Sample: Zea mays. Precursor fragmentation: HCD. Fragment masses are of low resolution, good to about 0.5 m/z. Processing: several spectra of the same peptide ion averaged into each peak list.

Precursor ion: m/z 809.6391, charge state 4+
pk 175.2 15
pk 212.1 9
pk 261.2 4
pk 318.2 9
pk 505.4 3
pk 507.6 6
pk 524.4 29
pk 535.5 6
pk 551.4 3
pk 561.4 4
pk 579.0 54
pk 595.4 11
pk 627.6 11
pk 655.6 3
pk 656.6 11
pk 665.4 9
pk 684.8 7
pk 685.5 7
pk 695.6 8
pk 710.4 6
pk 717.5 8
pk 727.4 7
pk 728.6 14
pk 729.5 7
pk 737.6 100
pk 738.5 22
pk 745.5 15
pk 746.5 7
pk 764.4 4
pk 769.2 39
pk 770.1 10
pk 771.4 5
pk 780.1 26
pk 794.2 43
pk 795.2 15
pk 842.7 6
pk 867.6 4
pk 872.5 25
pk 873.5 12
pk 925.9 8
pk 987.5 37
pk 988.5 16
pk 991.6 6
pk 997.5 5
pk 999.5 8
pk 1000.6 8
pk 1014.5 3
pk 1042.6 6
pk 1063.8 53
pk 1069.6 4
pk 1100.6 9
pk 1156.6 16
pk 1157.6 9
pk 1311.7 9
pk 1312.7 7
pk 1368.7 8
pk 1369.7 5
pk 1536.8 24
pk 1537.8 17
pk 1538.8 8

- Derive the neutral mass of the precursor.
  Subtract 1.00728 from the m/z and multiply the result by 4: 3234.527 Da.

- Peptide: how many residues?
  Peptide length = 29 residues.

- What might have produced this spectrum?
  HYYGSHPSINPYGIIPAGPNIDYNAPHDR - firm

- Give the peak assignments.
  y1 = 175.2, b4++ = 261.2, y4 = 524.4, b10++ = 579.0, y5 = 595.4, b11++ = 627.6, y11++ = 656.6, y12++ = 684.8, a6 = 717.5, b6-H2O = 727.4, b13-H2O++ = 728.6, b13++ = 737.6, b6 = 745.5, b6 iso1 = 746.5, y14++ = 769.2, b14++ = 794.2, y7 = 872.5, y7 iso1 = 873.5, y8 = 987.5, y8 iso1 = 988.5, a9 = 1014.5, b9 = 1042.6, y9 = 1100.6, b10 = 1156.6, b10 iso1 = 1157.6, y11 = 1311.7, y11 iso1 = 1312.7, y12 = 1368.7, y12 iso1 = 1369.7, y14 = 1536.8, y14 iso1 = 1537.8

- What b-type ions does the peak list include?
  b4, b6, b9, b10, b11, b13 and b14.